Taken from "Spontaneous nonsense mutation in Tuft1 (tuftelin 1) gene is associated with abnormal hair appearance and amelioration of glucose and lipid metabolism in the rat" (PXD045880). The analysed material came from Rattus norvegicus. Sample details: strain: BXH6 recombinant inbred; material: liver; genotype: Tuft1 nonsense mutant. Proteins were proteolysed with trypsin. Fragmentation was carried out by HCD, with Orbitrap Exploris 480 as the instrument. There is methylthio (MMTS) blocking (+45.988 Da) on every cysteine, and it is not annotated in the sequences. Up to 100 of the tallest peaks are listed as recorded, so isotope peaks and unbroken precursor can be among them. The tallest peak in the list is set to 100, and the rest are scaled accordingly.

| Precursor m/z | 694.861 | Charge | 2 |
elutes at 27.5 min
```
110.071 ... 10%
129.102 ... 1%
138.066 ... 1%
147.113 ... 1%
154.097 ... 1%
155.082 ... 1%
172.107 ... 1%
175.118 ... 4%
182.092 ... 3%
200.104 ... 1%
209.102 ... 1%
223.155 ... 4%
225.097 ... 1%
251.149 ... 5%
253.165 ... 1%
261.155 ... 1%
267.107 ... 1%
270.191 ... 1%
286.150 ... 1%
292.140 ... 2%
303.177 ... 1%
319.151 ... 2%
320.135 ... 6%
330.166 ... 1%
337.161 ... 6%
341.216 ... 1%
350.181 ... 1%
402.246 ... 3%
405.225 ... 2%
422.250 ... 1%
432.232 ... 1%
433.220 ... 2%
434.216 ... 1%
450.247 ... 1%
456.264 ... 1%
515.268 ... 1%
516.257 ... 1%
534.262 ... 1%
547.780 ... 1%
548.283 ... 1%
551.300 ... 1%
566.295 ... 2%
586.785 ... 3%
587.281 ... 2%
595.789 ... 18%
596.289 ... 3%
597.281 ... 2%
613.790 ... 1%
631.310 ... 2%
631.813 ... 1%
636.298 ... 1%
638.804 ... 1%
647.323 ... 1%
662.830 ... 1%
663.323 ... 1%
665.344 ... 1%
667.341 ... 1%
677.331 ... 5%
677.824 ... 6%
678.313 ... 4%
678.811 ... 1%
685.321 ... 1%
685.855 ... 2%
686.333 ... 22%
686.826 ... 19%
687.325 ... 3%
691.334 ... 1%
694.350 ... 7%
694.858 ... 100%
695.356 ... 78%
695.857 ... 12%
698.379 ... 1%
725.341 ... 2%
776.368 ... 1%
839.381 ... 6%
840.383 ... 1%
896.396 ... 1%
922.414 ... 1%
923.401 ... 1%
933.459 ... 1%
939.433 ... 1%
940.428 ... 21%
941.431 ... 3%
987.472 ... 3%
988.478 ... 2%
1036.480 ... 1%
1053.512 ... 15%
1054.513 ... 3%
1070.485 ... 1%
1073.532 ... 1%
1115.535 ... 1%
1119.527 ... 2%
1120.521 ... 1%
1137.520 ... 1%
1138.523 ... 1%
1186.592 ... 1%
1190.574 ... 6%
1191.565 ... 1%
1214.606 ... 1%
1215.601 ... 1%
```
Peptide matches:
1. LRGELESSDQVR (90%)
Molecular formula: C56H97N19O22
Intensity explained: 49%
Backbone bonds with an ion: 6 of 11
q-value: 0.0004
Species: Rattus norvegicus
Order not shown by the fragments: L1-R2, G3-E4, L5-E6, S7-D9
Labelled peaks: 175.118 = y_1, 253.165 = b_2-NH3, 270.191 = b_2, 337.161 = y_6-H2O++, 402.246 = y_3, 456.264 = b_4, 685.855 = precursor-H2O++, 691.334 = y_6, 694.858 = precursor++, 695.356 = precursor++ isotope, 695.857 = precursor++ 2nd isotope, 698.379 = b_6, 933.459 = y_8, 987.472 = b_9, 988.478 = b_9 isotope, 1115.535 = b_10, 1119.527 = y_10, 1120.521 = y_10 isotope, 1214.606 = b_11, 1215.601 = b_11 isotope